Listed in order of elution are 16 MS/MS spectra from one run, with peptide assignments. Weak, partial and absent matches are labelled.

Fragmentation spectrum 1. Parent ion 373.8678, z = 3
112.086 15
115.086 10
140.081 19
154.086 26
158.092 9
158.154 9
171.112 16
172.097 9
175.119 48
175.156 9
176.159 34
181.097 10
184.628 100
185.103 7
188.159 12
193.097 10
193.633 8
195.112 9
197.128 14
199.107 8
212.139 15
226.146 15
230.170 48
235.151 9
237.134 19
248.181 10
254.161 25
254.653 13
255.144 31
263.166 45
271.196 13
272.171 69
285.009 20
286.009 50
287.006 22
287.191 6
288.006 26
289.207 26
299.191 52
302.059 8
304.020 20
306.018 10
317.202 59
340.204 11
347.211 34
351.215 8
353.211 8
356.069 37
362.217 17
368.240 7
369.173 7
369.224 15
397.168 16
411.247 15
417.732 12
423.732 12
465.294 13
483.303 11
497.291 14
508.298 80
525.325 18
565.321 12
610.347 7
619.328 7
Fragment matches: {"y1": 175.119, "y2": 272.171, "y4": 525.325, "y4++": 263.166, "b1": 317.202, "y1-NH3": 158.092, "y2-H2O": 254.161, "y2-NH3": 255.144, "y3-NH3": 411.247, "y4-NH3": 508.298, "y4-NH3++": 254.653, "y6-H3PO4++": 353.211, "b3-H3PO4": 497.291, "a1": 289.207, "int. PRP": 351.215, "immonium R-NH3": 112.086, "tag ion": 230.170}
Best match: [TMT6plex]-SPT[Phospho]PRPR
Probability correct: 80%
Could also be: [TMT6plex]-S[Phospho]PTPRPR 15%
The site of the modification is ambiguous.

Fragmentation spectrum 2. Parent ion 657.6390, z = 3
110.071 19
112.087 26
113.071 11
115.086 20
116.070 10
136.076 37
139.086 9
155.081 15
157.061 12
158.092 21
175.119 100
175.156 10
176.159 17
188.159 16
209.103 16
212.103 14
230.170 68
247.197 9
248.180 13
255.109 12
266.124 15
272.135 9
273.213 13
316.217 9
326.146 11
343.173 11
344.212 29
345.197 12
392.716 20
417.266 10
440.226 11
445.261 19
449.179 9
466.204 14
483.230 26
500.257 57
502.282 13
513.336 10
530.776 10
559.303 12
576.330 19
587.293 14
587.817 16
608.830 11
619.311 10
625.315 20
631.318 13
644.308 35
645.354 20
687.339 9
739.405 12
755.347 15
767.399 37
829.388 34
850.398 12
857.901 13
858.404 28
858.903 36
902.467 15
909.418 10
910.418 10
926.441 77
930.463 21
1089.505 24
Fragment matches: none
Best match: unidentified

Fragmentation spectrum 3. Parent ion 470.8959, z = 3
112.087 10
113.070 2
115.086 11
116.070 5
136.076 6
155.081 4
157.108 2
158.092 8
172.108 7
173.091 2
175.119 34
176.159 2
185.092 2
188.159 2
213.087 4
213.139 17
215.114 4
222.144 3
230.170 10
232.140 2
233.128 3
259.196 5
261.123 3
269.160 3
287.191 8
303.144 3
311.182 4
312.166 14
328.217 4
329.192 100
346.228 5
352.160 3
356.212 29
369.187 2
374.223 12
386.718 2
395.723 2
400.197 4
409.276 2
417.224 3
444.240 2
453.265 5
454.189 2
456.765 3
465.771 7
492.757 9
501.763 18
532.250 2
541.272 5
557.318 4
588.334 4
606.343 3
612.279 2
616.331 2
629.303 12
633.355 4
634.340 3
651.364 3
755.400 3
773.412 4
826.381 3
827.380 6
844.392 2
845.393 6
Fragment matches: {"y1": 175.119, "y2": 232.140, "y3": 329.192, "y1-H2O": 157.108, "y1-NH3": 158.092, "y2-NH3": 215.114, "y3-H2O": 311.182, "y3-NH3": 312.166, "b2-H3PO4": 444.240, "b7-H3PO4++": 492.757, "int. PRESA": 541.272, "immonium R-NH3": 112.087, "tag ion": 230.170}
Best match: [TMT6plex]-MT[Phospho]PRESAPGR
Probability correct: 40%
Could also be: [TMT6plex]-MTPRES[Phospho]APGR 10%
The site of the modification is ambiguous.

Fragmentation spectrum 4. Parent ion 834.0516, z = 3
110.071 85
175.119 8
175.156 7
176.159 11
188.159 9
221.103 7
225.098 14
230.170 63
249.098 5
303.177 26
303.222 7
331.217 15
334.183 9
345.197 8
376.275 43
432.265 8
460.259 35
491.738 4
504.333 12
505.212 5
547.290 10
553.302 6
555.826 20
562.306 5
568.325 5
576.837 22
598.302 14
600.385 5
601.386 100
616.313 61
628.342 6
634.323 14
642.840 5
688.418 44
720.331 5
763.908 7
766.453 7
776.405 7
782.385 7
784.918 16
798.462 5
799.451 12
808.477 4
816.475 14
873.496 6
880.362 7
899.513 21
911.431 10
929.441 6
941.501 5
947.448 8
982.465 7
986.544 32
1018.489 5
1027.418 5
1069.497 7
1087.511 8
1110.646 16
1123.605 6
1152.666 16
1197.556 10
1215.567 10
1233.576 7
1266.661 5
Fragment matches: {"y1": 376.275, "y2": 504.333, "y3": 601.386, "y4": 688.418, "y5": 816.475, "b1": 331.217, "b2": 460.259, "b3": 547.290, "b4": 634.323, "b7": 947.448, "b8": 1018.489, "b10": 1233.576, "y5-H2O": 798.462, "y5-NH3": 799.451, "y6-CH4SO": 899.513, "b4-H2O": 616.313, "b7-H2O": 929.441, "b9-H2O": 1087.511, "b10-H2O": 1215.567, "b12-H3PO4++": 720.331, "a1": 303.222, "a2": 432.265, "immonium H": 110.071, "tag ion": 230.170}
Best match: [TMT6plex]-TESSPSEASQHS[Phospho]M[Oxidation]QSPQK[TMT6plex]
Probability correct: 80%
Could also be: [TMT6plex]-TESSPSEAS[Phospho]QHSM[Oxidation]QSPQK[TMT6plex] 15%
The site of the modification is ambiguous.

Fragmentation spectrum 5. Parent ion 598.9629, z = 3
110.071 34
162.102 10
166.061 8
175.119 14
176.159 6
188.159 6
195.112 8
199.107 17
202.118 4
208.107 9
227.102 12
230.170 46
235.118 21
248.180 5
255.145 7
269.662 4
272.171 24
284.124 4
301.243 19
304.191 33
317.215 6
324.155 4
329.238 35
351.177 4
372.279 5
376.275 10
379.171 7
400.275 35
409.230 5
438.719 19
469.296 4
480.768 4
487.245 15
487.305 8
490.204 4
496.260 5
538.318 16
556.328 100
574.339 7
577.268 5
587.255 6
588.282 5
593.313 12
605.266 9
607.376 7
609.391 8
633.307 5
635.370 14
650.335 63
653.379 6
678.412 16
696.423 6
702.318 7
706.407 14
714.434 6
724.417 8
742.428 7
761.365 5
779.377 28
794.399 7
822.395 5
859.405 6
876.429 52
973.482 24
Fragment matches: {"y1": 175.119, "y2": 272.171, "y3": 409.230, "y4": 496.260, "y5": 593.313, "y6": 650.335, "y7": 779.377, "y8": 876.429, "y8++": 438.719, "y9": 973.482, "y9++": 487.245, "b1": 329.238, "b2": 400.275, "b3": 487.305, "b6": 822.395, "y2-NH3": 255.145, "y6-NH3": 633.307, "y7-H2O": 761.365, "y8-NH3": 859.405, "b3-H2O": 469.296, "b4-H3PO4": 556.328, "b5-H3PO4": 653.379, "b6-H3PO4": 724.417, "a1": 301.243, "a2": 372.279, "a6": 794.399, "int. PP": 195.112, "int. PE-CO": 199.107, "int. PE": 227.102, "int. HP": 235.118, "int. PEG": 284.124, "int. PPE": 324.155, "int. GPSH": 379.171, "int. PEGPSH": 605.266, "immonium H": 110.071, "tag ion": 230.170}
Best match: [TMT6plex]-VASS[Phospho]PAPPEGPSHPR
Probability correct: 95%
Elemental formula: C72[13C]4H121N21[15N]O26P
Error: +0.2 ppm
Backbone bonds with an ion: 12 of 14
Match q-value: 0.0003
Residues the ladder does not order: S4-A6

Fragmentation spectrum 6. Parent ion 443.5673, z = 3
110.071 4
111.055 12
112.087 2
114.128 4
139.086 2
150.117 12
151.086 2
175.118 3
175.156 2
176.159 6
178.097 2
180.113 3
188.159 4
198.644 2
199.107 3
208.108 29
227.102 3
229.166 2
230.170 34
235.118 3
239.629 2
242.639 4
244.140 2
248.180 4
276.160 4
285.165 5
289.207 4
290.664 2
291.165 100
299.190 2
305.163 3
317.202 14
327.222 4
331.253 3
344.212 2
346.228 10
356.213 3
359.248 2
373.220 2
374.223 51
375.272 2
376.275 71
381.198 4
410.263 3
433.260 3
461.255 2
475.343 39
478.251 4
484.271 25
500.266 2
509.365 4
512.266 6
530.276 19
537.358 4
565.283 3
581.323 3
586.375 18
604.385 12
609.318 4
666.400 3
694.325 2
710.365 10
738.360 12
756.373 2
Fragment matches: {"y1": 376.275, "y2": 475.343, "y3": 604.385, "b1": 317.202, "b2": 374.223, "b3": 461.255, "y1-NH3": 359.248, "y3-H2O": 586.375, "b2-H2O": 356.213, "b4-H3PO4": 530.276, "b6-H3PO4": 756.373, "a1": 289.207, "a2": 346.228, "a3": 433.260, "int. PE-CO": 199.107, "int. PE": 227.102, "tag ion": 230.170}
Best match: [TMT6plex]-SGSS[Phospho]PEVK[TMT6plex]
Probability correct: 99%
Elemental formula: C48[13C]8H96N11[15N]2O21P
Error: +0.8 ppm
Backbone bonds with an ion: 6 of 7
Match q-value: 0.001
Residues the ladder does not order: S4-P5

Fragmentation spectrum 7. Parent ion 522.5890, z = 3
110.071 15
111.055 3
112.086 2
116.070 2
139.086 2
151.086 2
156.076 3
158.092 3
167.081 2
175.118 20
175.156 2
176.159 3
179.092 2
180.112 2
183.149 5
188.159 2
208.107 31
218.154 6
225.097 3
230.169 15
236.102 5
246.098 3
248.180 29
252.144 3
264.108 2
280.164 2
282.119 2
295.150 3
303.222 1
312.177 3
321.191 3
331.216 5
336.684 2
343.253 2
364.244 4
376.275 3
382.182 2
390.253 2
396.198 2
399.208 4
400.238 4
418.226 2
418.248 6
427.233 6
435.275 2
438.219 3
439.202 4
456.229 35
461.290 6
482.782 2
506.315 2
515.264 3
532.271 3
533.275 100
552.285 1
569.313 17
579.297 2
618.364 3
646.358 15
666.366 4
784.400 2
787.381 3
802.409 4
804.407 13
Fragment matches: {"y1": 175.118, "y2": 312.177, "y3": 399.208, "y4": 456.229, "y5": 569.313, "y6": 666.366, "b1": 331.216, "b2": 418.248, "b3": 533.275, "b4": 646.358, "y1-NH3": 158.092, "y2-NH3": 295.150, "y3-NH3": 382.182, "y4-H2O": 438.219, "y4-NH3": 439.202, "y5-NH3": 552.285, "b2-H2O": 400.238, "b3-H2O": 515.264, "b6-H3PO4": 802.409, "a1": 303.222, "a2": 390.253, "a4": 618.364, "int. SH": 225.097, "int. GSH-H2O": 264.108, "int. GSH": 282.119, "immonium H": 110.071, "immonium R-NH3": 112.086, "tag ion": 230.169}
Best match: [TMT6plex]-TSDISS[Phospho]PIGSHR
Probability correct: 90%
Could also be: [TMT6plex]-TSDIS[Phospho]SPIGSHR 10%
The site of the modification is ambiguous.
Elemental formula: C59[13C]4H106N18[15N]O25P
Error: +0.1 ppm
Backbone bonds with an ion: 10 of 11
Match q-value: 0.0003
Residues the ladder does not order: S5-S6

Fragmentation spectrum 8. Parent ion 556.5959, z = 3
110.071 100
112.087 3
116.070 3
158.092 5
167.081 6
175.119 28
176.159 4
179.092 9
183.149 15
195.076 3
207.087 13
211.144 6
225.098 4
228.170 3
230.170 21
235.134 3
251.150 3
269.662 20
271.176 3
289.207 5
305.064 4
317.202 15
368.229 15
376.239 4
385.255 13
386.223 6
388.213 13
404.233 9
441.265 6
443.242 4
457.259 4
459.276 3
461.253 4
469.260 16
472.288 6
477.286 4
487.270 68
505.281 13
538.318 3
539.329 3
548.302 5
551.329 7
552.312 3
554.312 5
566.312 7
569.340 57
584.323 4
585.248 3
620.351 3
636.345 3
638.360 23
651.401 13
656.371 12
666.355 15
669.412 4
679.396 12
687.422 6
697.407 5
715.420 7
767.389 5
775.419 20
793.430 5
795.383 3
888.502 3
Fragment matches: {"y1": 175.119, "y3": 385.255, "y4": 472.288, "y5": 569.340, "b1": 317.202, "b2": 404.233, "b3": 585.248, "b5": 795.383, "y1-NH3": 158.092, "y2-NH3": 271.176, "y3-NH3": 368.229, "y5-H2O": 551.329, "y5-NH3": 552.312, "y6-H3PO4": 638.360, "y7-H3PO4": 775.419, "y7-H3PO4++": 388.213, "y8-H3PO4": 888.502, "b2-H2O": 386.223, "b3-H3PO4": 487.270, "b4-H3PO4": 584.323, "b5-H3PO4": 697.407, "a1": 289.207, "a2": 376.239, "a5": 767.389, "int. PL-CO": 183.149, "int. PL": 211.144, "int. LH": 251.150, "int. HS[Phospho]": 305.064, "immonium H": 110.071, "immonium R-NH3": 112.087, "tag ion": 230.170}
Best match: [TMT6plex]-SST[Phospho]PLHS[Phospho]PSPIR
Probability correct: 95%
Elemental formula: C63[13C]4H113N18[15N]O26P2
Error: -1.5 ppm
Backbone bonds with an ion: 8 of 11
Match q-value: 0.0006
Residues the ladder does not order: P4-L5, H6-S7, P10-I11

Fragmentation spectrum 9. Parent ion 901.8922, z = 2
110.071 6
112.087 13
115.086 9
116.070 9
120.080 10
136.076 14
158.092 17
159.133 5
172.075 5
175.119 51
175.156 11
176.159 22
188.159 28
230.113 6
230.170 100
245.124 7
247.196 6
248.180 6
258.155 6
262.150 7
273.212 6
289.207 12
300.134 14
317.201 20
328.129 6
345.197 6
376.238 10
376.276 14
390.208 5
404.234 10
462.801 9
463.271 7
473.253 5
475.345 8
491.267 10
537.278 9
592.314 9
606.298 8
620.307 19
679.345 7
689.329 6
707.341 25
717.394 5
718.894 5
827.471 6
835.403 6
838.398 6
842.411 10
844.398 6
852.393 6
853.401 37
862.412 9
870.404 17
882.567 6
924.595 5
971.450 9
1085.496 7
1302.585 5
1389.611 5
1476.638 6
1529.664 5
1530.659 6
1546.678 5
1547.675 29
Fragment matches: {"y1": 175.119, "y2": 262.150, "y3": 390.208, "y4": 537.278, "b1": 317.201, "b2": 404.234, "b3": 491.267, "b4": 620.307, "b5": 707.341, "b6": 870.404, "b7": 971.450, "y1-NH3": 158.092, "y2-NH3": 245.124, "y5-H3PO4": 606.298, "y7-H3PO4": 835.403, "y9-H3PO4": 1085.496, "b3-H2O": 473.253, "b5-H2O": 689.329, "b6-H2O": 852.393, "a1": 289.207, "a2": 376.238, "a3": 463.271, "a4": 592.314, "a5": 679.345, "a6": 842.411, "immonium R-NH3": 112.087, "immonium F": 120.080, "immonium Y": 136.076, "tag ion": 230.170}
Best match: [TMT6plex]-SSSESYTQS[Phospho]FQSR
Probability correct: 99%
Elemental formula: C69[13C]4H113N19[15N]O31P
Error: -1.3 ppm
Backbone bonds with an ion: 11 of 12
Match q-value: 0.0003
Residues the ladder does not order: Q8-S9

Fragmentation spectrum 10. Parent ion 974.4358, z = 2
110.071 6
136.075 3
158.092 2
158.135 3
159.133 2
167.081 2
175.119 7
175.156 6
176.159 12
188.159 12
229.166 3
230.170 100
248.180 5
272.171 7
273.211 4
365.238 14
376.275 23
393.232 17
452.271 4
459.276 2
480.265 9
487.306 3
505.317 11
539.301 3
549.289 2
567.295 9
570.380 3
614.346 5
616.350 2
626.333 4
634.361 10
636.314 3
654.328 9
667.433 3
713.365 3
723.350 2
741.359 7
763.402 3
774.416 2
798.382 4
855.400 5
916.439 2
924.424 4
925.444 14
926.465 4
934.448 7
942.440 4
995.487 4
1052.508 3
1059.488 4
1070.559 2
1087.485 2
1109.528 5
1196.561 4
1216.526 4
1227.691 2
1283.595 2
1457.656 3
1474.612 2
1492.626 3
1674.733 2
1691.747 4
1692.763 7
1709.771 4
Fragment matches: {"y1": 376.275, "y2": 505.317, "y3": 634.361, "y4": 763.402, "y5": 926.465, "b1": 393.232, "b2": 480.265, "b3": 567.295, "b4": 654.328, "b5": 741.359, "b6": 798.382, "b7": 855.400, "y2-H2O": 487.306, "y3-H2O": 616.350, "y6-H3PO4": 995.487, "y7-H3PO4": 1052.508, "y8-H3PO4": 1109.528, "y9-H3PO4": 1196.561, "y10-H3PO4": 1283.595, "y12-H3PO4": 1457.656, "b3-H2O": 549.289, "b4-H2O": 636.314, "b5-H2O": 723.350, "b8-H3PO4": 924.424, "b9-H3PO4": 1087.485, "b10-H3PO4": 1216.526, "b12-H3PO4": 1474.612, "a1": 365.238, "a2": 452.271, "a3": 539.301, "a4": 626.333, "a5": 713.365, "parent-H3PO4++": 925.444, "immonium Y": 136.075, "tag ion": 230.170}
Best match: [TMT6plex]-YSSSSGGS[Phospho]YEEEK[TMT6plex]
Probability correct: 99%
Elemental formula: C74[13C]8H125N16[15N]2O34P
Error: +0.9 ppm
Backbone bonds with an ion: 12 of 12
Residues the ladder does not order: none

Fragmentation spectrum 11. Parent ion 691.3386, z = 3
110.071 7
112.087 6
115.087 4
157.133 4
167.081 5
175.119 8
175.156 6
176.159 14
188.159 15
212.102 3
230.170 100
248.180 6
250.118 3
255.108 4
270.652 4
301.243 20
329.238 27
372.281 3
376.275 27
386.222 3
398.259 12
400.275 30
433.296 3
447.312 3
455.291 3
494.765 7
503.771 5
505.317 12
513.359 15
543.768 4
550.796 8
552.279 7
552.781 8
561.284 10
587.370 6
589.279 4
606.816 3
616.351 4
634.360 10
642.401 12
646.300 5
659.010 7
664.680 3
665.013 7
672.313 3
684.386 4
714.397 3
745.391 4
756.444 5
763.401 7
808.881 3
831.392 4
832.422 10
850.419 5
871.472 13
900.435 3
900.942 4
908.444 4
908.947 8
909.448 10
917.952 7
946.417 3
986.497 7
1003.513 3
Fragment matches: {"y1": 376.275, "y2": 505.317, "y3": 634.360, "y4": 763.401, "b1": 329.238, "b2": 400.275, "b3": 513.359, "b4": 642.401, "b5": 756.444, "b6": 871.472, "b7": 986.497, "y3-H2O": 616.351, "y4-H2O": 745.391, "y5-H3PO4": 832.422, "y6-H3PO4++": 494.765, "y7-H3PO4++": 552.279, "b9-H2O++": 646.300, "a1": 301.243, "a2": 372.281, "immonium R-NH3": 112.087, "tag ion": 230.170, "y7-H3PO4++ isotope": 552.781}
Best match: [TMT6plex]-VALENDDRS[Phospho]EEEK[TMT6plex]
Probability correct: 99%
Elemental formula: C77[13C]8H141N20[15N]2O35P
Error: +3.1 ppm
Backbone bonds with an ion: 11 of 12
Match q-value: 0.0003
Residues the ladder does not order: R8-S9

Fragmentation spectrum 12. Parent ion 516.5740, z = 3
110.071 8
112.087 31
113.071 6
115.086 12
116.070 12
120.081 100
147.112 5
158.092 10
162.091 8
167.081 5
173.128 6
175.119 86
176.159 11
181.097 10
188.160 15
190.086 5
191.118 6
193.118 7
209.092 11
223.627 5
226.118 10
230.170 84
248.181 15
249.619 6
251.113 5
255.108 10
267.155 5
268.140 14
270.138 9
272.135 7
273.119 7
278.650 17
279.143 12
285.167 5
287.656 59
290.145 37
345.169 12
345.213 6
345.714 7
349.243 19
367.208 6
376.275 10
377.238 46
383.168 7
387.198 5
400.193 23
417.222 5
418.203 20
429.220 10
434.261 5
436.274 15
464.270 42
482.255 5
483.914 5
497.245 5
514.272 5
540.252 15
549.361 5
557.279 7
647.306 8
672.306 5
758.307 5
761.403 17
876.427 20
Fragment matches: {"y1": 175.119, "y2": 290.145, "y3++": 223.627, "y4++": 287.656, "y5++": 345.169, "b1": 377.238, "b2": 464.270, "y1-NH3": 158.092, "y2-H2O": 272.135, "y2-NH3": 273.119, "y3-NH3": 429.220, "y4-NH3": 557.279, "y4-H2O++": 278.650, "y4-NH3++": 279.143, "y5-NH3": 672.306, "b5-H3PO4": 761.403, "b6-H3PO4": 876.427, "a1": 349.243, "a2": 436.274, "a3": 549.361, "parent-H3PO4+++": 483.914, "int. QR": 285.167, "int. DQR": 400.193, "immonium R-NH3": 112.087, "immonium F": 120.081, "tag ion": 230.170}
Best match: [TMT6plex]-FSLS[Phospho]DDQRDR
Probability correct: 98%
Elemental formula: C58[13C]4H100N18[15N]O25P
Error: +1.4 ppm
Backbone bonds with an ion: 7 of 9
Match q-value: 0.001
Residues the ladder does not order: L3-D5

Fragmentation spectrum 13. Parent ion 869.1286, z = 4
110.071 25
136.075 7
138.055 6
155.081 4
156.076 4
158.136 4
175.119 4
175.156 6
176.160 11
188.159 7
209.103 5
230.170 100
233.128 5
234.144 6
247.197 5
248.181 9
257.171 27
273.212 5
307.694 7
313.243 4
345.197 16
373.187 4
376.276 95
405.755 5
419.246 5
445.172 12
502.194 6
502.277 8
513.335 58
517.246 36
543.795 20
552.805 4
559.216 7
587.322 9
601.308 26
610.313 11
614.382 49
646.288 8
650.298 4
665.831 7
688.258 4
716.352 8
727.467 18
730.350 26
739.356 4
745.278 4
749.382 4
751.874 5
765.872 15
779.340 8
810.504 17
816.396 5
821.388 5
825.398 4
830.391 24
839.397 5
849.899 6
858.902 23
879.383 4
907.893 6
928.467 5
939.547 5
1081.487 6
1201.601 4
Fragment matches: {"y1": 376.276, "y2": 513.335, "y2++": 257.171, "y3": 614.382, "y3++": 307.694, "y4": 727.467, "b1": 345.197, "b3": 517.246, "b4": 646.288, "b5++": 502.277, "b7++": 650.298, "b9++": 779.340, "b11++": 879.383, "b12++": 907.893, "y5-CH4SO": 810.504, "y6-CH4SO": 939.547, "b6-H3PO4++": 543.795, "b7-H3PO4": 1201.601, "b7-H3PO4++": 601.308, "b8-H3PO4++": 665.831, "b9-H3PO4++": 730.350, "b10-H3PO4++": 765.872, "b11-H3PO4++": 830.391, "b12-H3PO4++": 858.902, "int. GP": 155.081, "immonium H": 110.071, "immonium Y": 136.075, "tag ion": 230.170}
Best match: [TMT6plex]-DGDEK[TMT6plex]T[Phospho]DEEAEGPYS[Phospho]DNEM[Oxidation]LTHK[TMT6plex]
Probability correct: 60%
Could also be: [TMT6plex]-DGDEK[TMT6plex]T[Phospho]DEEAEGPY[Phospho]SDNEM[Oxidation]LTHK[TMT6plex] 40%
The site of the modification is ambiguous.

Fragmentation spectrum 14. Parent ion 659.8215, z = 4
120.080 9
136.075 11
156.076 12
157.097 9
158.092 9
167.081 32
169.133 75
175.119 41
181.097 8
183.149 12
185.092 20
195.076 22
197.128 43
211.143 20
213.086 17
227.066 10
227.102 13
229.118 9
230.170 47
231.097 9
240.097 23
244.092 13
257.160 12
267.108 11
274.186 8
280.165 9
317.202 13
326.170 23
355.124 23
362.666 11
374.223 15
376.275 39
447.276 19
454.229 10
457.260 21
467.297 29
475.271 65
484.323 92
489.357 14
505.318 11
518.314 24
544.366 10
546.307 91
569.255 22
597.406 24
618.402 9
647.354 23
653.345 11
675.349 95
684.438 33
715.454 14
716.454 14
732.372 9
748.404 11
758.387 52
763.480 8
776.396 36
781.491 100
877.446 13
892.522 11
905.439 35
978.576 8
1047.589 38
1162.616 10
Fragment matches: {"y1": 175.119, "y2": 274.186, "y4": 484.323, "y5": 597.406, "y6": 684.438, "y7": 781.491, "b1": 317.202, "b2": 374.223, "b3": 475.271, "b4": 546.307, "b5": 675.349, "b6": 776.396, "b7": 905.439, "y1-NH3": 158.092, "y2-NH3": 257.160, "y4-NH3": 467.297, "y7-H2O": 763.480, "y8-NH3": 892.522, "y9-H3PO4": 978.576, "b3-H2O": 457.260, "b6-H2O": 758.387, "a3": 447.276, "a4": 518.314, "a5": 647.354, "a6": 748.404, "a7": 877.446, "int. PS-CO": 157.097, "int. PS-H2O": 167.081, "int. PV-CO": 169.133, "int. LP-CO": 183.149, "int. PS": 185.092, "int. PV": 197.128, "int. LP": 211.143, "int. ET-H2O": 213.086, "int. EP": 227.102, "int. VE": 229.118, "int. ET": 231.097, "int. QD": 244.092, "int. EPV": 326.170, "int. PVEQ": 454.229, "int. PVEQD": 569.255, "tag ion": 230.170}
Best match: [TMT6plex]-SGTAETEPVEQDSS[Phospho]QPSLPLVR
Probability correct: 75%
Could also be: [TMT6plex]-SGTAETEPVEQDS[Phospho]SQPSLPLVR 25%
The site of the modification is ambiguous.

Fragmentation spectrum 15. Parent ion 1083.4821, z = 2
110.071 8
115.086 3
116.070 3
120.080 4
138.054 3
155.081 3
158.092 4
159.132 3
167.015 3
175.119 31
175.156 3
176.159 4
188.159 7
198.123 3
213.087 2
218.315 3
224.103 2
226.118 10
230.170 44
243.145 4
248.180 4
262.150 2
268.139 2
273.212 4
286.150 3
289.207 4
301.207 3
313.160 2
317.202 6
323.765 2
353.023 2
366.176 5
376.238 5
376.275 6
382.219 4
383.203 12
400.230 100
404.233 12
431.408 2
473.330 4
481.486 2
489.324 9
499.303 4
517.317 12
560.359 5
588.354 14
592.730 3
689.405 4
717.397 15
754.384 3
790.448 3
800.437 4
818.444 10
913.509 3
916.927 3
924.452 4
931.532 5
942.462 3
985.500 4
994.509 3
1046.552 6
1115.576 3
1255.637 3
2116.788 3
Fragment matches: {"y1": 175.119, "y3": 400.230, "b1": 317.202, "b2": 404.233, "b3": 517.317, "b4": 588.354, "b5": 717.397, "b6": 818.444, "b7": 931.532, "b8": 1046.552, "y1-NH3": 158.092, "y2-NH3": 286.150, "y3-H2O": 382.219, "y3-NH3": 383.203, "y7-H3PO4": 754.384, "b3-H2O": 499.303, "b6-H2O": 800.437, "b7-H2O": 913.509, "b9-H3PO4": 1115.576, "a1": 289.207, "a2": 376.238, "a3": 489.324, "a4": 560.359, "a5": 689.405, "a6": 790.448, "int. PQ-CO": 198.123, "int. DP": 213.087, "int. PQ": 226.118, "tag ion": 230.170}
Best match: [TMT6plex]-SSLAETLDS[Phospho]TGS[Phospho]LDPQR
Probability correct: 70%
Could also be: [TMT6plex]-SSLAETLDST[Phospho]GS[Phospho]LDPQR 15%; [TMT6plex]-SSLAETLDS[Phospho]T[Phospho]GSLDPQR 15%
The site of the modification is ambiguous.

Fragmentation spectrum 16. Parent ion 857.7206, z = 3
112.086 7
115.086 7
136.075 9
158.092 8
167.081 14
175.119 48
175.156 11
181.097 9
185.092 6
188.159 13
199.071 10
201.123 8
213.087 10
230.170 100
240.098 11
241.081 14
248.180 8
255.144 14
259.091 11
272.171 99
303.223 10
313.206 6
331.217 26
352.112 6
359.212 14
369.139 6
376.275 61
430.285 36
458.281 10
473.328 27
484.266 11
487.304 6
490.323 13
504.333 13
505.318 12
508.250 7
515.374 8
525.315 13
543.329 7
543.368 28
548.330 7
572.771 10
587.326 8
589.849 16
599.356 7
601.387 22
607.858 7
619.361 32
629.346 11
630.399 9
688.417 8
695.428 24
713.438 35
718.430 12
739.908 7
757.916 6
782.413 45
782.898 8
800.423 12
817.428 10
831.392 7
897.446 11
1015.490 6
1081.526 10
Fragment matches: none
Best match: unidentified

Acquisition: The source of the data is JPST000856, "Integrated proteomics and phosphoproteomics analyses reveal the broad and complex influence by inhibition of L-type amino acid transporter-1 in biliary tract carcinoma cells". Sample source (organism): Homo sapiens. Experimental condition: strain: KKU-100; material: biliary tract cancer cells; extract: IMAC phosphopeptide enrichment. Protein digestion was performed with trypsin. The experiment used Q Exactive as its mass spectrometer.